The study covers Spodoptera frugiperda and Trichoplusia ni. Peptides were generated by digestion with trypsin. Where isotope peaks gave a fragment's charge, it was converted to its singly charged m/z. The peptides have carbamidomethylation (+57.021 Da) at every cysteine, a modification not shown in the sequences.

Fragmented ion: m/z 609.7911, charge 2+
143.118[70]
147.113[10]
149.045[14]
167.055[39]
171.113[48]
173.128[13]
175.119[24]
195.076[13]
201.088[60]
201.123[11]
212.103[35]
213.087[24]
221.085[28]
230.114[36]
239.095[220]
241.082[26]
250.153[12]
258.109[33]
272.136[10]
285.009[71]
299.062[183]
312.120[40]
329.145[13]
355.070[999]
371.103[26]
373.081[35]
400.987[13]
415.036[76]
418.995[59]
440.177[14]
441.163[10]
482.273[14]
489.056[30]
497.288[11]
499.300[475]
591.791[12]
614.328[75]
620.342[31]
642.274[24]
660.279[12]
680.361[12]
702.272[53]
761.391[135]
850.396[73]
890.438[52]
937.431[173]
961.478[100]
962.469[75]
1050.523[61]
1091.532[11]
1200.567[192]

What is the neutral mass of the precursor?
Evaluating 2 × (m/z − 1.00728) gives 1217.568 Da.

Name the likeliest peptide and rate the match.
QEAEFDPINR (prob. 99%)

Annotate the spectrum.
mz,ion
175.119,y(1)
230.114,a(2)
241.082,b(2)-NH3
258.109,b(2)
272.136,y(2)-NH3
312.120,b(3)-NH3
329.145,b(3)
440.177,b(4)-H2O
441.163,b(4)-NH3
482.273,y(4)-NH3
499.300,y(4)
614.328,y(5)
702.272,b(6)-H2O
761.391,y(6)
890.438,y(7)
961.478,y(8)

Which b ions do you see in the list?
b2 and b3.

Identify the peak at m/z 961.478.
The signal at m/z 961.478 is annotated y(8): the last 8 residues (AEFDPINR), charge 1+.

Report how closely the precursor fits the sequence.
The expected m/z is 609.7911, making the error 0.0 ppm.